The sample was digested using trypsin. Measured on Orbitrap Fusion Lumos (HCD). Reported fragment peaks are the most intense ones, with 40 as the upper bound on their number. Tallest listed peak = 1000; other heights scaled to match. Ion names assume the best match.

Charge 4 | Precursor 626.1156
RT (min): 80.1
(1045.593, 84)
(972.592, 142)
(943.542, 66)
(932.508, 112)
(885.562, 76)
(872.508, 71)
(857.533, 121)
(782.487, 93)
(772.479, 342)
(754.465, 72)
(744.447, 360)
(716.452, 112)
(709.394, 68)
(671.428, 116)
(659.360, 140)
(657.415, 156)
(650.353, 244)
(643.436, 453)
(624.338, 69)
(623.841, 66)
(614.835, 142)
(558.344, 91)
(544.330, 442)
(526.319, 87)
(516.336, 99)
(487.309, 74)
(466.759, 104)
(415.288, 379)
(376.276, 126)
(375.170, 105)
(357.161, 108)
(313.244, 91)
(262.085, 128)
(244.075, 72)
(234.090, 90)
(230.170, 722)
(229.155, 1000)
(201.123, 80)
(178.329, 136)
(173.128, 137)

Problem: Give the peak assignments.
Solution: 229.155 -> y2 +PL; 643.436 -> y4 +GK[+229.1629]; 772.479 -> y5 +E; 885.562 -> y6 +L; 972.592 -> y7 +S; 262.085 -> b2 +C[+57.0215]T; 375.170 -> b3 +L; 932.508 -> b6 +AEK[+229.1629]; 466.759 -> b6(2+); 1045.593 -> b7 +L; 623.841 -> b10(2+) +GGS; 659.360 -> b11(2+) +A; 754.465 -> y5-H2O; 244.075 -> b2-H2O; 357.161 -> b3-H2O; 614.835 -> b10-H2O(2+); 650.353 -> b11-H2O(2+); 234.090 -> a2; 173.128 -> int(IS-CO); 201.123 -> int(IS); 415.288 -> int(GK[+229.1629]); 487.309 -> int(EK[+229.1629]); 526.319 -> int(EGK[+229.1629]-H2O); 544.330 -> int(EGK[+229.1629]); 558.344 -> int(AEK[+229.1629]); 657.415 -> int(EK[+229.1629]LG); 671.428 -> int(LAEK[+229.1629]); 230.170 -> intact tag; 624.338 -> b10(2+)+i

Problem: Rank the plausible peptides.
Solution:
  C[+57.0215]TLAEK[+229.1629]LGGSAVISLEGK[+229.1629]PL - almost certain

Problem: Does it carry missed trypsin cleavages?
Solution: Yes, 1: after K6.

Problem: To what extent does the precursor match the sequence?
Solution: m/z calculated: 626.1158. Resulting error: -0.3 ppm.

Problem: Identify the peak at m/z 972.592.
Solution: Assignment for m/z 972.592: y7, i.e. the last 7 residues (SLEGKPL), charge 1+.